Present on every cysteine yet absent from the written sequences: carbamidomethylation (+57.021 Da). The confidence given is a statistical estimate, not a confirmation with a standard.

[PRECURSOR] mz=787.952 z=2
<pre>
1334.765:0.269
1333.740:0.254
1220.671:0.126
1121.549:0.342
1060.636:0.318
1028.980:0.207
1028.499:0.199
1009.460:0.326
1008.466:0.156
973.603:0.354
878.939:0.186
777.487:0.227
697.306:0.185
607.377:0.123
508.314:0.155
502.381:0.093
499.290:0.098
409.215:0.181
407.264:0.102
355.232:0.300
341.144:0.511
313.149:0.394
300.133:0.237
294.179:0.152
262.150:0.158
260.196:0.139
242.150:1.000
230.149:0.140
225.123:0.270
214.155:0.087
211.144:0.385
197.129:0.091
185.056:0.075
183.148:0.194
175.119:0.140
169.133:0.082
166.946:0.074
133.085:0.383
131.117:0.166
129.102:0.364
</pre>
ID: IQLCSPVGLVFTKI
Confidence: high, 98%
Elemental formula: C73H123N17O19S | Theoretical neutral mass: 1573.8902 Da | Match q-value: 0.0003 | Order not shown by the fragments: I1-Q2, P6-V7, G8-L9, F11-T12, K13-I14
What each peak is:
- y2, 260.196
- y4, 508.314
- y5, 607.377
- y7, 777.487
- y9, 973.603
- y10, 1060.636
- y11, 1220.671
- y12, 1333.740
- b2, 242.150
- b3, 355.232
- b2-NH3, 225.123
- a2, 214.155

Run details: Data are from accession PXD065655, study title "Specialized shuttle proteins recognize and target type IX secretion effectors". Organism(s): Flavobacterium johnsoniae. Experimental condition: strain: CJ1827 (streptomycin-resistant derivative of ATCC 17061); material: cell lysate; medium: Casitone Yeast Extract (CYE); extract: anti-GFP co-immunoprecipitation after DSSO cross-linking. Protease for the digest: trypsin. Spectrometer: Q Exactive Plus. Fragment m/z values are singly charged equivalents where a charge could be assigned, and as recorded otherwise.